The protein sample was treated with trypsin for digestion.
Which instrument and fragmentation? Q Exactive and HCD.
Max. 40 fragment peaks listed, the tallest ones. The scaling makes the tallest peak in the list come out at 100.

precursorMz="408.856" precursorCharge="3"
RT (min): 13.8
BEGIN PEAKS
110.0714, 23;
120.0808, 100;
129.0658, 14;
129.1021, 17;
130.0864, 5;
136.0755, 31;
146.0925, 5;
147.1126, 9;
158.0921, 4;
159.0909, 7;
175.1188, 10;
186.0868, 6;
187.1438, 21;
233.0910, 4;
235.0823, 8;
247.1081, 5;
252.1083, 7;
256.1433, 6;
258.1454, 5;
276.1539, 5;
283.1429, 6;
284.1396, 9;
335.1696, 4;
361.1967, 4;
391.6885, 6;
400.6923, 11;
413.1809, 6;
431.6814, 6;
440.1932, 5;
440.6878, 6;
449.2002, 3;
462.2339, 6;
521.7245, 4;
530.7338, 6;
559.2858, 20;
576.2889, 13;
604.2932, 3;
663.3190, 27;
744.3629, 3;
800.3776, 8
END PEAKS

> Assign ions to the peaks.
110.0714	immonium H
120.0808	immonium F
136.0755	immonium Y
158.0921	y1-NH3
159.0909	immonium W
175.1188	y1
252.1083	internal NH
283.1429	a2
361.1967	y2
391.6885	y6-H2O++
400.6923	y6++
449.2002	y7-NH3++
530.7338	y8-NH3++
576.2889	y4
663.3190	y5
800.3776	y6

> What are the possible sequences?
FYNHSSQWR
ID confidence: 99%
Runners-up: nothing close